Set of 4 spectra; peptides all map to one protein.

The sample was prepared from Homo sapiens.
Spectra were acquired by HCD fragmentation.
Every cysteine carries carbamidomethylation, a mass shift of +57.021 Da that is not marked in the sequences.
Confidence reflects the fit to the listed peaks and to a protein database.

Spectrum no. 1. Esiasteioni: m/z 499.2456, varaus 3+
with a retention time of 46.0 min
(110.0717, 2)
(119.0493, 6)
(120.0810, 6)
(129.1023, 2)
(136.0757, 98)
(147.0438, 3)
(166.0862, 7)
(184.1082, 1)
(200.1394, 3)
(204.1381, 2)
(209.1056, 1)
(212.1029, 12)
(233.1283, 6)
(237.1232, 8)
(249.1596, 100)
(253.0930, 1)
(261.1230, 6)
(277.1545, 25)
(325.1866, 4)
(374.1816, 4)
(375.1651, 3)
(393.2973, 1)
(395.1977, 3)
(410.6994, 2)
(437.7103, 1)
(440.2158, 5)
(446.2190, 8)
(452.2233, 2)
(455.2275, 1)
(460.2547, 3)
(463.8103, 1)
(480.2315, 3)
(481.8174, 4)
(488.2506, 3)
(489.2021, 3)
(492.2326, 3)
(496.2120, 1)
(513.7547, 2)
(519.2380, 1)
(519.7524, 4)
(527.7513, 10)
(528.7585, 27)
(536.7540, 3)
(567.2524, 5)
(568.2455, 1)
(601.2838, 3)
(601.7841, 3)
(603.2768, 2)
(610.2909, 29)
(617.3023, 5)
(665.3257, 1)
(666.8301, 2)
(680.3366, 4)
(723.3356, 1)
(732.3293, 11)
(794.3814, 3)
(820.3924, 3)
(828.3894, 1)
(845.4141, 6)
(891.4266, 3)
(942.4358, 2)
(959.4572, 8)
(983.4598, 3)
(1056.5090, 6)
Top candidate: YLYPNIDKDHAF
Reliability: confident, 99%
Marked peaks:
m/z 166.0862: y(1) +F
m/z 237.1232: y(2) +A
m/z 374.1816: y(3) +H
m/z 617.3023: y(5) +KD
m/z 732.3293: y(6) +D
m/z 845.4141: y(7) +I
m/z 959.4572: y(8) +N
m/z 480.2315: y(8)(2+)
m/z 1056.5090: y(9) +P
m/z 528.7585: y(9)(2+)
m/z 610.2909: y(10)(2+) +Y
m/z 666.8301: y(11)(2+) +L
m/z 277.1545: b(2) +YL
m/z 440.2158: b(3) +Y
m/z 828.3894: y(7)-17
m/z 942.4358: y(8)-17
m/z 519.7524: y(9)-18(2+)
m/z 601.2838: y(10)-18(2+)
m/z 249.1596: a(2)
m/z 184.1082: internal-PN-28
m/z 212.1029: internal-PN
m/z 233.1283: internal-YP-28
m/z 253.0930: internal-DH
m/z 261.1230: internal-YP
m/z 325.1866: internal-PNI
m/z 375.1651: internal-YPN
m/z 452.2233: internal-KDHA
m/z 488.2506: internal-LYPN
m/z 496.2120: internal-DKDH
m/z 110.0717: imm(H)
m/z 120.0810: imm(F)
m/z 136.0757: imm(Y)
m/z 601.7841: y(10)-18(2+)+i

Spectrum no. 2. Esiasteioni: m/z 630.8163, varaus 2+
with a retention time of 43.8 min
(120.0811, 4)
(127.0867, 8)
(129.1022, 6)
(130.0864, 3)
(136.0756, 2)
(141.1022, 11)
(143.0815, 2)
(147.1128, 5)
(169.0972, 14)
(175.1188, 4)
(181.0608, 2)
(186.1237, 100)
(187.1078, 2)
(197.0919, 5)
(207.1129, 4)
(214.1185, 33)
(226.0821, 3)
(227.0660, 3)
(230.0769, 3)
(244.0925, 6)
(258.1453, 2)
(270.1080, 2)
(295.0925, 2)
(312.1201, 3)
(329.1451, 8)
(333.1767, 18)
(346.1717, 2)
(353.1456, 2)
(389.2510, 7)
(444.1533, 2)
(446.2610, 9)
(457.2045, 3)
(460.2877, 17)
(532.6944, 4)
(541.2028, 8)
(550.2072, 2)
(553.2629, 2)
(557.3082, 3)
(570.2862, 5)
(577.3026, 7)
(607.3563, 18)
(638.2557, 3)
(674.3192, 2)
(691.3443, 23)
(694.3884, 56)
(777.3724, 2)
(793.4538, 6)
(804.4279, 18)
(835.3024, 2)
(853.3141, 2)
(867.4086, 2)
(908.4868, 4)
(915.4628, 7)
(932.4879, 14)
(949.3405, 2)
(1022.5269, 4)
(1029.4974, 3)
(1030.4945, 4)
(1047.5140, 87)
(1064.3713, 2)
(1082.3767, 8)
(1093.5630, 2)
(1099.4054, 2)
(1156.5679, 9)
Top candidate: NVDQLNMLGEK
Reliability: confident, 99%
Marked peaks:
m/z 147.1128: y(1) +K
m/z 333.1767: y(3) +GE
m/z 446.2610: y(4) +L
m/z 577.3026: y(5) +M
m/z 691.3443: y(6) +N
m/z 346.1717: y(6)(2+)
m/z 804.4279: y(7) +L
m/z 932.4879: y(8) +Q
m/z 1047.5140: y(9) +D
m/z 214.1185: b(2) +NV
m/z 329.1451: b(3) +D
m/z 457.2045: b(4) +Q
m/z 570.2862: b(5) +L
m/z 129.1022: y(1)-18
m/z 130.0864: y(1)-17
m/z 258.1453: y(2)-18
m/z 674.3192: y(6)-17
m/z 915.4628: y(8)-17
m/z 1029.4974: y(9)-18
m/z 1030.4945: y(9)-17
m/z 197.0919: b(2)-17
m/z 312.1201: b(3)-17
m/z 553.2629: b(5)-17
m/z 186.1237: a(2)
m/z 244.0925: internal-DQ

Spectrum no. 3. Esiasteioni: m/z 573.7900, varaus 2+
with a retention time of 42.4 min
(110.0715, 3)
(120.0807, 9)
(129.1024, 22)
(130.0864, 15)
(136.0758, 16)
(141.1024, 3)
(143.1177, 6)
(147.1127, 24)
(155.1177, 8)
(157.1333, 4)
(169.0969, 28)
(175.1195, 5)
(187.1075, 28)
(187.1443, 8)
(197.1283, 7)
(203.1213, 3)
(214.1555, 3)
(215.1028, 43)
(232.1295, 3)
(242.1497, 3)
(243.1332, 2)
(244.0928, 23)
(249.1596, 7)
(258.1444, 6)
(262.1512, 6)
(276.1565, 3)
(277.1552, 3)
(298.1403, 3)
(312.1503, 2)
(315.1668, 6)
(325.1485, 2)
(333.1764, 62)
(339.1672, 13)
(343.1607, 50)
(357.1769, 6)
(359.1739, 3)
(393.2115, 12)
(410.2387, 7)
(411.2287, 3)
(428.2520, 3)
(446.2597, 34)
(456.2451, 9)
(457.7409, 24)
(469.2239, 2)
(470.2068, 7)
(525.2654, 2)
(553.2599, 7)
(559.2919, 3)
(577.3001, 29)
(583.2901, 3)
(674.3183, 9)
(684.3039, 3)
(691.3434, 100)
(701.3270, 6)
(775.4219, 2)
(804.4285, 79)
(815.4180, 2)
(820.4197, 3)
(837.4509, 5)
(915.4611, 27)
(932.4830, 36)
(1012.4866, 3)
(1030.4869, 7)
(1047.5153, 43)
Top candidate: VDQLNMLGEK
Reliability: probable, 90%
Marked peaks:
m/z 147.1127: y(1) +K
m/z 276.1565: y(2) +E
m/z 333.1764: y(3) +G
m/z 446.2597: y(4) +L
m/z 577.3001: y(5) +M
m/z 691.3434: y(6) +N
m/z 804.4285: y(7) +L
m/z 932.4830: y(8) +Q
m/z 1047.5153: y(9) +D
m/z 215.1028: b(2) +VD
m/z 343.1607: b(3) +Q
m/z 456.2451: b(4) +L
m/z 701.3270: b(6) +NM
m/z 129.1024: y(1)-18
m/z 130.0864: y(1)-17
m/z 258.1444: y(2)-18
m/z 428.2520: y(4)-18
m/z 559.2919: y(5)-18
m/z 674.3183: y(6)-17
m/z 915.4611: y(8)-17
m/z 457.7409: y(8)-18(2+)
m/z 1030.4869: y(9)-17
m/z 325.1485: b(3)-18
m/z 553.2599: b(5)-17
m/z 684.3039: b(6)-17
m/z 187.1075: a(2)
m/z 315.1668: a(3)
m/z 214.1555: internal-QL-28
m/z 242.1497: internal-QL
m/z 244.0928: internal-DQ
m/z 357.1769: internal-DQL
m/z 359.1739: internal-LNM

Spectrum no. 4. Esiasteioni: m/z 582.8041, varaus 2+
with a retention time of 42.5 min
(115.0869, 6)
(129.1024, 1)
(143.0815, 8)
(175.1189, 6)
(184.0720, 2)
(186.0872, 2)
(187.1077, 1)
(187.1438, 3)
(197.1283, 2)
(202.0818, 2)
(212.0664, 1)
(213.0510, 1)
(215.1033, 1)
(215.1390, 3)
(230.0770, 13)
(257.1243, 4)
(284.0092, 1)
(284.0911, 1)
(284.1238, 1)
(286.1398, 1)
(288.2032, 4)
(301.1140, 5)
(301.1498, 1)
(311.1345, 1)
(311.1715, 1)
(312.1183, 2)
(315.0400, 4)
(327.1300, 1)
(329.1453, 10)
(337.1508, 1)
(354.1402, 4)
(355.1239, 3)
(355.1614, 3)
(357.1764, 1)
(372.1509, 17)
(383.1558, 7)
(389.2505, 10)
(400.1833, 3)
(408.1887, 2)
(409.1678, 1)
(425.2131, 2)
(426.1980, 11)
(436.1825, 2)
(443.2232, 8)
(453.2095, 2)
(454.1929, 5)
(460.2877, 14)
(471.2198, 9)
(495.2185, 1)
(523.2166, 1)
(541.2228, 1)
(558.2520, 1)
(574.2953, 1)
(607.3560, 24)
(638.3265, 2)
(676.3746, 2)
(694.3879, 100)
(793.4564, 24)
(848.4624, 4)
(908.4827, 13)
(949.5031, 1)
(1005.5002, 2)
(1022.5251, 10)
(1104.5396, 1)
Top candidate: AANDVSFATIR
Reliability: confident, 99%
Marked peaks:
m/z 175.1189: y(1) +R
m/z 288.2032: y(2) +I
m/z 389.2505: y(3) +T
m/z 460.2877: y(4) +A
m/z 607.3560: y(5) +F
m/z 694.3879: y(6) +S
m/z 793.4564: y(7) +V
m/z 908.4827: y(8) +D
m/z 1022.5251: y(9) +N
m/z 143.0815: b(2) +AA
m/z 257.1243: b(3) +N
m/z 372.1509: b(4) +D
m/z 471.2198: b(5) +V
m/z 558.2520: b(6) +S
m/z 676.3746: y(6)-18
m/z 1005.5002: y(9)-17
m/z 354.1402: b(4)-18
m/z 355.1239: b(4)-17
m/z 453.2095: b(5)-18
m/z 454.1929: b(5)-17
m/z 541.2228: b(6)-17
m/z 115.0869: a(2)
m/z 443.2232: a(5)
m/z 574.2953: precursor-17(2+)
m/z 186.0872: internal-AN
m/z 187.1077: internal-VS
m/z 187.1438: internal-TI-28
m/z 197.1283: internal-TI-18
m/z 202.0818: internal-ND-28
m/z 215.1033: internal-DV
m/z 215.1390: internal-TI
m/z 230.0770: internal-ND
m/z 301.1140: internal-AND
m/z 329.1453: internal-NDV
m/z 400.1833: internal-ANDV

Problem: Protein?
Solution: Signal transducer and activator of transcription 1-alpha/beta (STAT1, P42224).

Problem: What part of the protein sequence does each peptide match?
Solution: AANDVSFATIR (46-56), NVDQLNMLGEK (515-525), VDQLNMLGEK (516-525), YLYPNIDKDHAF (666-677).

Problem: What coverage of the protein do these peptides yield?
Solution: 34/750 residues (5%).